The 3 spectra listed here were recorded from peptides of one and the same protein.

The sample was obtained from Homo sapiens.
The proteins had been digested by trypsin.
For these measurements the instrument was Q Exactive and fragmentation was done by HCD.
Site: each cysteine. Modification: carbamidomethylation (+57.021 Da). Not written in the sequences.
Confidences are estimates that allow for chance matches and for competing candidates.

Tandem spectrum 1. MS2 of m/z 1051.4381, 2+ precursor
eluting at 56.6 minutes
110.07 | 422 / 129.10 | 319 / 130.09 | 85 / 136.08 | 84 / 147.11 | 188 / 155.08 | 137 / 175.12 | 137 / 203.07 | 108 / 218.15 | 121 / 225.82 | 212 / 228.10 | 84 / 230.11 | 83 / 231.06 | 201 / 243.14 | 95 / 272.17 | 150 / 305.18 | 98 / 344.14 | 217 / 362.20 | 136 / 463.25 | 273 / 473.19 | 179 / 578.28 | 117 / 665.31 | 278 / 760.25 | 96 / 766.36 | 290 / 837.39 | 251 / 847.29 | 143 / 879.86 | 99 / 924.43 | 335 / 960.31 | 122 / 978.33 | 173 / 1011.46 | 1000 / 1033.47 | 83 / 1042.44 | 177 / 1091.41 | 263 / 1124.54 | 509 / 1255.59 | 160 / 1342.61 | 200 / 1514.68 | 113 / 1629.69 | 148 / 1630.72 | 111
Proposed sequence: DDIEDGDSMISSATSDTGSAK
Confidence: 0.99
Explained peaks: y1-H2O+ 129.10, y1-NH3+ 130.09, y1+ 147.11, a2+ 203.07, y2+ 218.15, b2+ 231.06, int(IE) 243.14, y3+ 305.18, b3+ 344.14, y4+ 362.20, y5+ 463.25, b4+ 473.19, y6+ 578.28, y7+ 665.31, b7+ 760.25, y8+ 766.36, y9+ 837.39, b8+ 847.29, y18++ 879.86, y10+ 924.43, b9-H2O+ 960.31, b9+ 978.33, y11+ 1011.46, prec-H2O++ 1042.44, b10+ 1091.41, y12+ 1124.54, y13+ 1255.59, y14+ 1342.61, y16+ 1514.68, y17+ 1629.69

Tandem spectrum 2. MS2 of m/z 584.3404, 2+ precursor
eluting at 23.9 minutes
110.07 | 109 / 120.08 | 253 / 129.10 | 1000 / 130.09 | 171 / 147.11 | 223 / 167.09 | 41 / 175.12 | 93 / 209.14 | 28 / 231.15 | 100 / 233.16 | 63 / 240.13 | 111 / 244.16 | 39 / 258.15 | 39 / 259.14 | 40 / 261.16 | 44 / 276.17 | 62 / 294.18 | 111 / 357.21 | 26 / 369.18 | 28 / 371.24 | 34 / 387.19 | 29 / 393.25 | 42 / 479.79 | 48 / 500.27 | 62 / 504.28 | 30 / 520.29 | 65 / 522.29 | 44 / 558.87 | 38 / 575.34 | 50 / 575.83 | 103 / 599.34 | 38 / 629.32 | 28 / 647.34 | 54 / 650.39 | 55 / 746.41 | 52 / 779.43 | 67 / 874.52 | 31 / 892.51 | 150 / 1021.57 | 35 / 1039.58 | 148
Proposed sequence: KFLEKEVFK
Confidence: 0.99
Explained peaks: immonium F 120.08, y1-H2O+ 129.10, y1-NH3+ 130.09, y1+ 147.11, int(FL-CO) 233.16, int(EK-H2O) 240.13, int(EK) 258.15, b2-NH3+ 259.14, int(FL) 261.16, b2+ 276.17, y2+ 294.18, int(KEV) 357.21, int(EKE-H2O) 369.18, b3-H2O+ 371.24, int(EKE) 387.19, y3+ 393.25, int(LEKE) 500.27, y4-H2O+ 504.28, y8++ 520.29, y4+ 522.29, prec-H2O++ 575.34, prec-NH3++ 575.83, y5+ 650.39, y6+ 779.43, y7+ 892.51, b8+ 1021.57, y8+ 1039.58

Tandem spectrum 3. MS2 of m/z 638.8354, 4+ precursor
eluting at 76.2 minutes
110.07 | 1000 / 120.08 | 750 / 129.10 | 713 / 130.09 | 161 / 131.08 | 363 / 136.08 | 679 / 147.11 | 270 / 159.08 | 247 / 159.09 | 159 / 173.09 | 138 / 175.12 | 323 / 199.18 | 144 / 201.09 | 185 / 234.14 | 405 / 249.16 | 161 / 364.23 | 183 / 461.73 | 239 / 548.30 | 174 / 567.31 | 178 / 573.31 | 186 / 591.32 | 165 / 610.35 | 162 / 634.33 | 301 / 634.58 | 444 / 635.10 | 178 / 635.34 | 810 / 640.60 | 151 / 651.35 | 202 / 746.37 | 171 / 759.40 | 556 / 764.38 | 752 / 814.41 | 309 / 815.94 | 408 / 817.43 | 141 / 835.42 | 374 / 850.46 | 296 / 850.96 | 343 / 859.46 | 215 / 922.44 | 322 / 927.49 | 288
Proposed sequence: LLHSEAYLKYIEGLSAESNSISK
Confidence: 0.99
Explained peaks: immonium H 110.07, y1-H2O+ 129.10, y1-NH3+ 130.09, int(SA-CO) 131.08, immonium Y 136.08, y1+ 147.11, int(SA) 159.08, int(EA-CO) 173.09, a2+ 199.18, int(EA) 201.09, y2+ 234.14, b3+ 364.23, y9++ 461.73, y5+ 548.30, b15+++ 573.31, prec-H2O++++ 634.33, prec-NH3++++ 634.58, y6+ 635.34, b6+ 651.35, y7-H2O+ 746.37, b13++ 759.40, y7+ 764.38, b7+ 814.41, b14++ 815.94, y8+ 835.42, b15-H2O++ 850.46, b15-H2O++ isotope 850.96, b15++ 859.46, y9+ 922.44, b8+ 927.49

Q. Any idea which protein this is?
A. Protein polybromo-1 (PBRM1, Q86U86).